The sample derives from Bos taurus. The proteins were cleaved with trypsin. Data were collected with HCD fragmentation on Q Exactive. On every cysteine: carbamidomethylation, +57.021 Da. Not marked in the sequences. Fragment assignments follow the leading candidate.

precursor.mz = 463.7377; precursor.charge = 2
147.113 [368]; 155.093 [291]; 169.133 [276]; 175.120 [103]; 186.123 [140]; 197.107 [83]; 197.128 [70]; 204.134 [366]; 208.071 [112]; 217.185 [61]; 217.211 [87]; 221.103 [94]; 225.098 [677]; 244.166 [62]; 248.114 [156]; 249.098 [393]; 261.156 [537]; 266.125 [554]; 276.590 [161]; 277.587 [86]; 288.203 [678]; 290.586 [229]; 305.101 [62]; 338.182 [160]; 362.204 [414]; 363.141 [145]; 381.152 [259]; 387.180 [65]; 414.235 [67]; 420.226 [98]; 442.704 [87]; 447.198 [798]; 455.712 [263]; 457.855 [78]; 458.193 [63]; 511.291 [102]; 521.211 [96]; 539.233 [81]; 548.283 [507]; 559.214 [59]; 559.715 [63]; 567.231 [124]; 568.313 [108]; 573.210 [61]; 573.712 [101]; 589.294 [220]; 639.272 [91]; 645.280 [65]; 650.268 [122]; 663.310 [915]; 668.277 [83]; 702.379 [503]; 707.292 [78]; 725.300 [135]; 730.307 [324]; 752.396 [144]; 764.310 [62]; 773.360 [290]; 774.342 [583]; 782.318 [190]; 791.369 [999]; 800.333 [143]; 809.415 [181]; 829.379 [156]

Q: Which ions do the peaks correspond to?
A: 175.120: y1 +R, 288.203: y2 +L, 589.294: y5 +EGD, 702.379: y6 +L, 420.226: y7 2+ +H, 225.098: b2 +SH, 338.182: b3 +L, 639.272: b6 +EGD

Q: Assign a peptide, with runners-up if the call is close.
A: SHLEGDLR
Certainty: near certain, 98%

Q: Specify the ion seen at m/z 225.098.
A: That's b2 at m/z 225.098, in other words the first 2 residues (SH), charge 1+.

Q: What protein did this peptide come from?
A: Nuclear receptor corepressor 2 (NCOR2, A0A3Q1MY21), residues 2142 to 2149.

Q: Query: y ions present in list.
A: y1, y2, y5, y6 and y7.

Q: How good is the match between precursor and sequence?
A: Theoretical m/z = 463.7381, thus error = -1.0 ppm.